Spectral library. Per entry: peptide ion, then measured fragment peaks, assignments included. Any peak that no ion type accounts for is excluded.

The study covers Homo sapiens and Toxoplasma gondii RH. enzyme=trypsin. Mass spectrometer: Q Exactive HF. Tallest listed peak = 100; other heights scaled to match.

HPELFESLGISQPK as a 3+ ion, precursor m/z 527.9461
110.072, int 13 "Imm-H" / 120.081, int 23 "Imm-F"
129.103, int 25 "y1-H2O" / 147.113, int 13 "y1"
235.117, int 3 "b2" / 244.166, int 11 "y2"
346.150, int 5 "b3-H2O" / 459.256, int 12 "y4"
477.248, int 9 "b4" / 572.347, int 8 "y5"
606.301, int 16 "b5-H2O" / 629.362, int 100 "y6"
753.360, int 19 "b6" / 822.391, int 60 "b7-H2O"
840.399, int 29 "b7"
Chance of being right: 90%